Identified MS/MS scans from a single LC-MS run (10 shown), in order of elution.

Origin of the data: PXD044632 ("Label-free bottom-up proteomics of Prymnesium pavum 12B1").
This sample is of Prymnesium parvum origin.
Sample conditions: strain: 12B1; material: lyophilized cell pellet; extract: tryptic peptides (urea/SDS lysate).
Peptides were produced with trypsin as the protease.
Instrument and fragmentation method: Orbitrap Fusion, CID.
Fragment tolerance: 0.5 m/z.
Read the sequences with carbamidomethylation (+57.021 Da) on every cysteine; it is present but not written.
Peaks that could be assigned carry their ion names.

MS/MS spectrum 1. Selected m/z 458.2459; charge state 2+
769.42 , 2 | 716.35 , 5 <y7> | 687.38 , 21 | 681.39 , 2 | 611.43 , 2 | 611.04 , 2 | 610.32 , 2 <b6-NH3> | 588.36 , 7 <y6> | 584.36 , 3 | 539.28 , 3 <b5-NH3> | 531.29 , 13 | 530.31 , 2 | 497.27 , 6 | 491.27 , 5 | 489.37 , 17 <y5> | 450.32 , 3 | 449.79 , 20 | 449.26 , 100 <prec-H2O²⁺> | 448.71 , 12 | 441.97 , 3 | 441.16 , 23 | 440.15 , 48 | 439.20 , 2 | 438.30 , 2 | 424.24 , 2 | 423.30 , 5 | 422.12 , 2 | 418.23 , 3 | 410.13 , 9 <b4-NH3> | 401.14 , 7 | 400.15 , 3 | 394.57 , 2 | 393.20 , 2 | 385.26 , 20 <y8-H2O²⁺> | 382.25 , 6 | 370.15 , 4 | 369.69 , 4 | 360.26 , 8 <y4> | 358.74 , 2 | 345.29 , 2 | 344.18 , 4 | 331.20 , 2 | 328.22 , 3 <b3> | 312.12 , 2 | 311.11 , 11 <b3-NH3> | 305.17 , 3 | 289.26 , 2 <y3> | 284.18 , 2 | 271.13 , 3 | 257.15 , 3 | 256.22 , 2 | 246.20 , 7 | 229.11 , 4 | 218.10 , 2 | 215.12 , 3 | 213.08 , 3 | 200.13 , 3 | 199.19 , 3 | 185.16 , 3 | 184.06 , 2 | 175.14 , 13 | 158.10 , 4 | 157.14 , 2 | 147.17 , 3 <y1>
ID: QAQVEAAAK (confidence 99%)
PTMs: none; Intensity explained: 40%; Bond coverage: 6 of 8; Precursor neutral mass: 914.477 Da; Residues whose order the peaks leave open: Q1-A2

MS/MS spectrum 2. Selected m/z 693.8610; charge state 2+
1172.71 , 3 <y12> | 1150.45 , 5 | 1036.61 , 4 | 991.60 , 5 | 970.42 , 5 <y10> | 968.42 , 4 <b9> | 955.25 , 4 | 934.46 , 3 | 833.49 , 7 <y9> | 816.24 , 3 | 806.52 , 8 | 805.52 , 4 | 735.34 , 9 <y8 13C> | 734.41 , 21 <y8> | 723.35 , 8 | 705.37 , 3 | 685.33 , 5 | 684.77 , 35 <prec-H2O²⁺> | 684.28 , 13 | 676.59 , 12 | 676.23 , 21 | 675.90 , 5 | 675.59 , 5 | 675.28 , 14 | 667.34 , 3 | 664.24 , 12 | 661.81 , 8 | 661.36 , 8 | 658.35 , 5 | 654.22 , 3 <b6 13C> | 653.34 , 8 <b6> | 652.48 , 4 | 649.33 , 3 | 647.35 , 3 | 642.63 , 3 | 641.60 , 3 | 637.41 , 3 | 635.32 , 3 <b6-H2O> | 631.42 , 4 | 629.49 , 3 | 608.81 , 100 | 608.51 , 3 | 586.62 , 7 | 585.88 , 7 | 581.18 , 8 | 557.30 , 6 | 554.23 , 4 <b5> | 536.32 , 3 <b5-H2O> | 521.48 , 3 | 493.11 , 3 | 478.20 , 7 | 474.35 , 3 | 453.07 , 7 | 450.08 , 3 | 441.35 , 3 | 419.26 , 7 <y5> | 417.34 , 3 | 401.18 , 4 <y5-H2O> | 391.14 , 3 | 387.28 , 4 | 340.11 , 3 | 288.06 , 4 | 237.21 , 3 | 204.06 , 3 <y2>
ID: LTSDHVTTISAGGK (confidence 99%)
PTMs: none; Intensity explained: 24%; Bond coverage: 6 of 13; Precursor neutral mass: 1385.707 Da; Residues whose order the peaks leave open: L1-T2, S3-D4, T7-I9, S10-G12, G13-K14

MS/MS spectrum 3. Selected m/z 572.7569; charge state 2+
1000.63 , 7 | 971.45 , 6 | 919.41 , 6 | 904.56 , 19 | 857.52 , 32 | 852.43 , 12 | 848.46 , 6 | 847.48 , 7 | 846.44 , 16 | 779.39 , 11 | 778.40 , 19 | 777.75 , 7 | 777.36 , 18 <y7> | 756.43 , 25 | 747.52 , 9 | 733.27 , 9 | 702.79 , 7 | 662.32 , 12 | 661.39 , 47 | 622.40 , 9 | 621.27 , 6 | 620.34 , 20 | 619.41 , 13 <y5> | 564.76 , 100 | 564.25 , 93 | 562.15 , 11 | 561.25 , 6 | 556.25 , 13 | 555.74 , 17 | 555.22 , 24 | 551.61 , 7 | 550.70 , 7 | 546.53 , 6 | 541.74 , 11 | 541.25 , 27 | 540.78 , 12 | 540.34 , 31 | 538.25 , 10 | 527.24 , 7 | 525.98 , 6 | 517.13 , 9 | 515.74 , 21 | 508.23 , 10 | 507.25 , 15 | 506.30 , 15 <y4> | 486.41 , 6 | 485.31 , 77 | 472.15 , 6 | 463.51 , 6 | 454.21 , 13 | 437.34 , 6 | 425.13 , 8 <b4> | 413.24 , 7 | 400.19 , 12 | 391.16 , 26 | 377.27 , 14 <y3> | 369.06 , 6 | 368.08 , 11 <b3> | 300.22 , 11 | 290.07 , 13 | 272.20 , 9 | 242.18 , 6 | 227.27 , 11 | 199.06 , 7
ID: YGM[Oxidation]GTLEAMR (confidence 99%)
PTMs: oxidation on M3; Intensity explained: 8%; Bond coverage: 5 of 9; Precursor neutral mass: 1143.499 Da; Residues whose order the peaks leave open: Y1-M3, A8-R10

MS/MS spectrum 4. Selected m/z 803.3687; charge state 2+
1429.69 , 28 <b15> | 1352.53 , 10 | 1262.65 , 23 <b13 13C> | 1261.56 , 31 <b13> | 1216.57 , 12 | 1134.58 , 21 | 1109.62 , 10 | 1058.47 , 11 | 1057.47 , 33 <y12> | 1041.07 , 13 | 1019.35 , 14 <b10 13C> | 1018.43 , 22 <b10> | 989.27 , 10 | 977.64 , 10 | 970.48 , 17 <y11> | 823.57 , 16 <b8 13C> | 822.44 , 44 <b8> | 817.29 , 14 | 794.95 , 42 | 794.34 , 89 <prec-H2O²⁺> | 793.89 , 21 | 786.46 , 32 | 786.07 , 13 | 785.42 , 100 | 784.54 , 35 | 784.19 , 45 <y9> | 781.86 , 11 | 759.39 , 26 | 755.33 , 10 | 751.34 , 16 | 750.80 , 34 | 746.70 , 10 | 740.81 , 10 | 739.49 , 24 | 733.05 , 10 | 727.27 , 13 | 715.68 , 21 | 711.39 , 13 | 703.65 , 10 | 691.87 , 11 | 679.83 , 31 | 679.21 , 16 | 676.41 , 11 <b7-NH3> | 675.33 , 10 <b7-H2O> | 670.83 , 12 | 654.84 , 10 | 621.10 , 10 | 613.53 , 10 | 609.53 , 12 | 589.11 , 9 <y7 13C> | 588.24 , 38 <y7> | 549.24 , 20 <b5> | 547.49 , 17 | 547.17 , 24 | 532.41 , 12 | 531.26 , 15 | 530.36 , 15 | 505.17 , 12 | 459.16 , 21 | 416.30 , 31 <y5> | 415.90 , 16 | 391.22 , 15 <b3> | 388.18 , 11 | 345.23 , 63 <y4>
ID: NIYGTSGEPVGDAPAAS (confidence 99%)
PTMs: none; Intensity explained: 41%; Bond coverage: 8 of 16; Precursor neutral mass: 1604.723 Da; Residues whose order the peaks leave open: N1-Y3, G4-T5, G7-E8, P9-V10, G11-D12, P14-A15, A16-S17

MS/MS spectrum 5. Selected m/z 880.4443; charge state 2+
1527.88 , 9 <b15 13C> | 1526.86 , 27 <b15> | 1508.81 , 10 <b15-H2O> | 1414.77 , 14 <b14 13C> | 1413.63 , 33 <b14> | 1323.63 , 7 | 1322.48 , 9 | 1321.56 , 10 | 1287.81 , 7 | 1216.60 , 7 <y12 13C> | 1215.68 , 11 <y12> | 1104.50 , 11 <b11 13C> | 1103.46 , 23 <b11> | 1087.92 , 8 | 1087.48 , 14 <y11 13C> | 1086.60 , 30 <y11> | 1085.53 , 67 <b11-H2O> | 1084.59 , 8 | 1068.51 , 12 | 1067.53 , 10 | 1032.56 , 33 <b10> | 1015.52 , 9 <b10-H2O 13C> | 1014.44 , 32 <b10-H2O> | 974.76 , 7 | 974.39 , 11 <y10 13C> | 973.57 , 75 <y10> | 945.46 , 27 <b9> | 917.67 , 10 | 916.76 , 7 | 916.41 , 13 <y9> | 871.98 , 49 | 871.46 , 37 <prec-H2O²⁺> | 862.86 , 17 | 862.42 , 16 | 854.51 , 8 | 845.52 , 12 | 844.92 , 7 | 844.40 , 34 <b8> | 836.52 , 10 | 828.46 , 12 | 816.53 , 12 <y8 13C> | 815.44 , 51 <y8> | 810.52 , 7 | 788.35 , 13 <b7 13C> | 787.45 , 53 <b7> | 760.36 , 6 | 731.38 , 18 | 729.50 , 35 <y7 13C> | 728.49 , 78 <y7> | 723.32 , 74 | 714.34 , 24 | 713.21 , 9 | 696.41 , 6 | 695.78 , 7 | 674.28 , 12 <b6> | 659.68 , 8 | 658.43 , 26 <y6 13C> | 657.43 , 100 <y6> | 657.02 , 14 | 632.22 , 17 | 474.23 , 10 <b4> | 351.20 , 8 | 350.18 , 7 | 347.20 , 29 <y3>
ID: DVVCAELGTSAPNVISK (confidence 99%)
PTMs: only the fixed ones; Intensity explained: 69%; Bond coverage: 10 of 16; Precursor neutral mass: 1758.874 Da; Residues whose order the peaks leave open: D1-C4, P12-V14, S16-K17

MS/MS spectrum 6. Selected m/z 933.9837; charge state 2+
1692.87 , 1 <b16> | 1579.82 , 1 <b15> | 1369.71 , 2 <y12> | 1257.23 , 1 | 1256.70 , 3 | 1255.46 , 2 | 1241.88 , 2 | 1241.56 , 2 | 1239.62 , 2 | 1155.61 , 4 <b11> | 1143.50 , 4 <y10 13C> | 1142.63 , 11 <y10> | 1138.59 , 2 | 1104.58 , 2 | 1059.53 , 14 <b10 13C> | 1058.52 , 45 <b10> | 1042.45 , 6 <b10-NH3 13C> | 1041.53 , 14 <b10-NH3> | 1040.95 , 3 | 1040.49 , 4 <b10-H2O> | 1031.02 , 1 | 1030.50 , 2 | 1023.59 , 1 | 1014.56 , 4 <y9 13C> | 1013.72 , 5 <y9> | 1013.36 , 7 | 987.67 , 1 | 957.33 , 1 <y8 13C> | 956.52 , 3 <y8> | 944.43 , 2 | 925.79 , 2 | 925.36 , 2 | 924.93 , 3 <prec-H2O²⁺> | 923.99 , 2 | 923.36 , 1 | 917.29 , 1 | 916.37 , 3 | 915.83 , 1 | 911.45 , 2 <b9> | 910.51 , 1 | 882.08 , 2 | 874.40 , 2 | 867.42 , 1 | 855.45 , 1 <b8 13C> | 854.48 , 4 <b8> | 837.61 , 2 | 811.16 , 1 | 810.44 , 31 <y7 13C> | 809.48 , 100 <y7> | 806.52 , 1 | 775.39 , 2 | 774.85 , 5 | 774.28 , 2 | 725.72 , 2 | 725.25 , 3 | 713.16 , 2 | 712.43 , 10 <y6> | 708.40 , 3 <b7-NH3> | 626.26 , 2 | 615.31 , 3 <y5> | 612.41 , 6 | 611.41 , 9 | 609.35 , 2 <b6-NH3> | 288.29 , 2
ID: AIANQQVEGFPPPTELR (confidence 99%)
PTMs: none; Intensity explained: 75%; Bond coverage: 9 of 16; Precursor neutral mass: 1865.953 Da; Residues whose order the peaks leave open: A1-Q5, Q6-V7, P13-E15

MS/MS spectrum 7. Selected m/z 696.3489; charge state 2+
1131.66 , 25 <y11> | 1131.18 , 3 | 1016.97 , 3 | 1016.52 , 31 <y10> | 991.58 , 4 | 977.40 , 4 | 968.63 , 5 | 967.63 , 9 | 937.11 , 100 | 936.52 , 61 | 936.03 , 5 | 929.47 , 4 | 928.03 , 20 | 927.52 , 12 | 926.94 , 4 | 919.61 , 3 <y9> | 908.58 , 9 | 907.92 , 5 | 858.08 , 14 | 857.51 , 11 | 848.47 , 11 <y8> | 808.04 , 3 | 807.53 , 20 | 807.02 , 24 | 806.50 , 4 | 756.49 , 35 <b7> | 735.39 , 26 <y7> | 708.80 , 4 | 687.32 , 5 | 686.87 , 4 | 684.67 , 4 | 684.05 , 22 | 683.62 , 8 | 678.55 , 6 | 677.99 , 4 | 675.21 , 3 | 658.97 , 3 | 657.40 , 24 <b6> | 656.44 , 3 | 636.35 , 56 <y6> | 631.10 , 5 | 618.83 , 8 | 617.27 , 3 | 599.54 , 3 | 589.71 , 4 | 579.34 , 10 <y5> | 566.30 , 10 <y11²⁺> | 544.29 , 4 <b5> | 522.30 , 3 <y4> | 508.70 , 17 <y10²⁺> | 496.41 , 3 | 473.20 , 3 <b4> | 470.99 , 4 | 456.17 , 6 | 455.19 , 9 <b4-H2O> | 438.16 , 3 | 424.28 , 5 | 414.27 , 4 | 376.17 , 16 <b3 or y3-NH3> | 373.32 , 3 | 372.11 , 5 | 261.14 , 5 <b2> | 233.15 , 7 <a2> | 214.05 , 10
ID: LFDPALVGGEMSR (confidence 99%)
PTMs: none; Intensity explained: 39%; Bond coverage: 8 of 12; Precursor neutral mass: 1390.683 Da; Residues whose order the peaks leave open: L1-F2, E10-R13

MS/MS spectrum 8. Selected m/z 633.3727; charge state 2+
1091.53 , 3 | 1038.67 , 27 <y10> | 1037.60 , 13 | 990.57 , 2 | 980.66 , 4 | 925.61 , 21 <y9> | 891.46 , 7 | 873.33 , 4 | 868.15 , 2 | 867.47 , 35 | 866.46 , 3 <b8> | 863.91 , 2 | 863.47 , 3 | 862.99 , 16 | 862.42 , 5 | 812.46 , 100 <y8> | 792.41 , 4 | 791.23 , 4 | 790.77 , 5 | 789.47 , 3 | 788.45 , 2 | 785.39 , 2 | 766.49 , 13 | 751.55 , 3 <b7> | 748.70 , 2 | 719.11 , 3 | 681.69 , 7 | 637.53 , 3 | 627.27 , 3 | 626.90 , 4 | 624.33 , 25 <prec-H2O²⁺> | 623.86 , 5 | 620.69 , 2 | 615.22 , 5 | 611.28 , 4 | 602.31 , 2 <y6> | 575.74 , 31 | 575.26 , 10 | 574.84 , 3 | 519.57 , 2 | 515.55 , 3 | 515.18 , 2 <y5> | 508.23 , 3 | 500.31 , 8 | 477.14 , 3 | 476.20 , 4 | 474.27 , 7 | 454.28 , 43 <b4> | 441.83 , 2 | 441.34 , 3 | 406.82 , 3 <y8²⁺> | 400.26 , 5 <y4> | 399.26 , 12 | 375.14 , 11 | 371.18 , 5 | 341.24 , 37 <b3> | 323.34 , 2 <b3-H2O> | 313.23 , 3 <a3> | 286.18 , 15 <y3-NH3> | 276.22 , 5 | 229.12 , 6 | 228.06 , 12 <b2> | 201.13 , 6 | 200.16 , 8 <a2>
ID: NILLPLSDPGVK (confidence 99%)
PTMs: none; Intensity explained: 52%; Bond coverage: 6 of 11; Precursor neutral mass: 1264.731 Da; Residues whose order the peaks leave open: N1-I2, P5-L6, P9-K12

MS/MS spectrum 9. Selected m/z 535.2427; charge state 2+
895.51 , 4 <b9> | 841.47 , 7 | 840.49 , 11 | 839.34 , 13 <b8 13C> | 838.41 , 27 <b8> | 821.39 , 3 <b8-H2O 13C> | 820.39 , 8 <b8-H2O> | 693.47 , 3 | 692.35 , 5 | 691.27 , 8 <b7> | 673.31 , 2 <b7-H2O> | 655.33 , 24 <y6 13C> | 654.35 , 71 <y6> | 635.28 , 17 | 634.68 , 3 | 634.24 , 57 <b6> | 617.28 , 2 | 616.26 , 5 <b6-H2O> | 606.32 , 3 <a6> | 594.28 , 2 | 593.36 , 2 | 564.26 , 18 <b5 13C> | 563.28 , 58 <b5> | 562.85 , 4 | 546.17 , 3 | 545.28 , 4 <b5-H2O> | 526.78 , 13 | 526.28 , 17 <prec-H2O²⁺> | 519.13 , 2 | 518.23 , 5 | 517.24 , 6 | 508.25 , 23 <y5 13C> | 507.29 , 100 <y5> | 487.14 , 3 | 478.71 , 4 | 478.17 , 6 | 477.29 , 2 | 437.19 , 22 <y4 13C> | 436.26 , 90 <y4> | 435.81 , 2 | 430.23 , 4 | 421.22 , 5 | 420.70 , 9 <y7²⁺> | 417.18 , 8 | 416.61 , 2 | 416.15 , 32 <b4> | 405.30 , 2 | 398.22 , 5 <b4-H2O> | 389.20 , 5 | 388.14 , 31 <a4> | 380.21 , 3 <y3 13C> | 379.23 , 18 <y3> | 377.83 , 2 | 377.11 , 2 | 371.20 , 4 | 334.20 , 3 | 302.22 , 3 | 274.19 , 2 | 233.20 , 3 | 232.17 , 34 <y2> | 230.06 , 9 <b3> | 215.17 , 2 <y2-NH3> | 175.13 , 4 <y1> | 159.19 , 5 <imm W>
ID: GGDWFAGFGR (confidence 99%)
PTMs: none; Intensity explained: 83%; Bond coverage: 7 of 9; Precursor neutral mass: 1068.471 Da; Residues whose order the peaks leave open: G1-D3

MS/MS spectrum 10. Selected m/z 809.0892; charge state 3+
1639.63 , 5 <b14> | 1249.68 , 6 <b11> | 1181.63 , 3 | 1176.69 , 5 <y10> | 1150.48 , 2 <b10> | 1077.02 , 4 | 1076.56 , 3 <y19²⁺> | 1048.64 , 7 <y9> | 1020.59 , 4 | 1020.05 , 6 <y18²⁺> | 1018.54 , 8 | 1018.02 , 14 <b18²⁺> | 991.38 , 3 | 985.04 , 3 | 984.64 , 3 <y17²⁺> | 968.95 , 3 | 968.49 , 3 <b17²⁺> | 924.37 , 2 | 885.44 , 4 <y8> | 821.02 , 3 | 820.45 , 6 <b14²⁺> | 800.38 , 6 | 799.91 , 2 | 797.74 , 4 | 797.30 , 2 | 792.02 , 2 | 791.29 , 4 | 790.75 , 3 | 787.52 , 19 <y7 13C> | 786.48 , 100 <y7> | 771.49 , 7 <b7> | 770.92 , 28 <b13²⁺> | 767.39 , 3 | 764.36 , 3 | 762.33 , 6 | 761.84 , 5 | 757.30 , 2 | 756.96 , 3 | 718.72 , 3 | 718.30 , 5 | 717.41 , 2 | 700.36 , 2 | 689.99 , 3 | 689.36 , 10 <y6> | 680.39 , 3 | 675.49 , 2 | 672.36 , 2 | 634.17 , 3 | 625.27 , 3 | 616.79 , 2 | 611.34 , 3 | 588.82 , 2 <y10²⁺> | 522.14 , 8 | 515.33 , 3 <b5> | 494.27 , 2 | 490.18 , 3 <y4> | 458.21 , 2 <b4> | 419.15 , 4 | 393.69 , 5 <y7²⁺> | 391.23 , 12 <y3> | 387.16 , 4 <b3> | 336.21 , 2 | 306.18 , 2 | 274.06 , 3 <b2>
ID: SWLAGQQEHLVQYVPQAVPFK (confidence 99%)
PTMs: none; Intensity explained: 68%; Bond coverage: 13 of 20; Precursor neutral mass: 2424.246 Da; Residues whose order the peaks leave open: S1-W2, E8-L10, Q16-A17, P19-K21